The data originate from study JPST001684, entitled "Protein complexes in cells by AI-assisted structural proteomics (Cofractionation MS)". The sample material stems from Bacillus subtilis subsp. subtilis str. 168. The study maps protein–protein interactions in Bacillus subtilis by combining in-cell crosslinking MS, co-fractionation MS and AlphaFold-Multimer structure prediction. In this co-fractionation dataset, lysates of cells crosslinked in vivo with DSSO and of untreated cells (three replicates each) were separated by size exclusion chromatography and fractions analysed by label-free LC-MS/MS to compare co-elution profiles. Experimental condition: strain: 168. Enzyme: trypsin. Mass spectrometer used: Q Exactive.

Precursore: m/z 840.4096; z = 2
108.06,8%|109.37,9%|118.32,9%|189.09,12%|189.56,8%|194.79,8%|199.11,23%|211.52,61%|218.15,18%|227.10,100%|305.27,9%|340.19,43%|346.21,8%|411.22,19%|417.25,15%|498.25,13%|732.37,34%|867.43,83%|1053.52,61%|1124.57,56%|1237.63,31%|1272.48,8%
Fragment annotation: 218.15 (y2); 346.21 (y3); 417.25 (y4); 867.43 (y8); 1053.52 (y10); 1124.57 (y11); 1237.63 (y12); 732.37 (y14(2+)); 189.09 (a2); 199.11 (internal EP-28); 227.10 (internal EP); 340.19 (internal PEL); 411.22 (internal PELA); 498.25 (internal PELAS)
Candidate: SEPELASVGYTEAQAK [secure, 99%]
PTMs: none
Formula: C72H114N18O28
Theoretical neutral mass: 1678.8050 Da
Error: -0.2 ppm
Matched intensity: 81%
Backbone bonds with an ion: 8 of 15
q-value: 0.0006
Species: Bacillus subtilis
Cleavage: one end was not made by the enzyme
Residues the ladder does not order: S1-E2, P3-E4, S7-V8, G9-E12, A15-K16